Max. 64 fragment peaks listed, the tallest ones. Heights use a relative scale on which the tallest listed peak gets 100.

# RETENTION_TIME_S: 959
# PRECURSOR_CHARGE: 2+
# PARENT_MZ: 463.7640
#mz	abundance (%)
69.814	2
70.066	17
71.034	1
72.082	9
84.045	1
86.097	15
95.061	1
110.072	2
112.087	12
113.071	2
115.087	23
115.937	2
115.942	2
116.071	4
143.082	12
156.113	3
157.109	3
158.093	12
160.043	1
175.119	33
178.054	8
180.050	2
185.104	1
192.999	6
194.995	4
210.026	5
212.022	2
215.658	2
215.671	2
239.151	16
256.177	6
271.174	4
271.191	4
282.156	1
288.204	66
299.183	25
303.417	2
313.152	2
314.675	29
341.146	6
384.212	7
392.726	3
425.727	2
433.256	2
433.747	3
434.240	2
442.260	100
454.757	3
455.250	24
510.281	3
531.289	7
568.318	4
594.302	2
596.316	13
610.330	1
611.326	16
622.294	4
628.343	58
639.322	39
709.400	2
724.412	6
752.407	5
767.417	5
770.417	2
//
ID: [Carbamyl]-VRPGGELR, probability 90%
Mods: carbamylation on the N-terminus; Elemental formula: C38H67N15O12; Species: Candidatus Nitrospira; Measured neutral mass: 925.513 Da; Residues whose order the peaks leave open: none
Matched peaks: 288.204 (y2); 628.343 (y6); 639.322 (b6); 175.119 (y1); 314.675 (y6++); 299.183 (b2); 455.250 (parent-NH3++); 115.087 (a1); 70.066 (imm. P); 611.326 (a6); 86.097 (imm. L/I); 112.087 (imm. R-NH3); 143.082 (b1); 158.093 (y1-NH3); 72.082 (imm. V); 531.289 (y5); 384.212 (y7-NH3++); 724.412 (a7); 341.146 (internal-PGGE); 752.407 (b7); 767.417 (y7-NH3); 622.294 (b6-NH3); 271.191 (a2); 271.174 (y2-NH3); 454.757 (parent-H2O++); 392.726 (y7++); 157.109 (y1-H2O); 510.281 (b5); 282.156 (b2-NH3); 610.330 (y6-H2O); 84.045 (imm. E-H2O)

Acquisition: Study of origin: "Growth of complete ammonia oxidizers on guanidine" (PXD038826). Species sampled: Candidatus Nitrospira inopinata. The digestion used trypsin. Fragmentation was carried out by HCD, with Q Exactive HF as the instrument.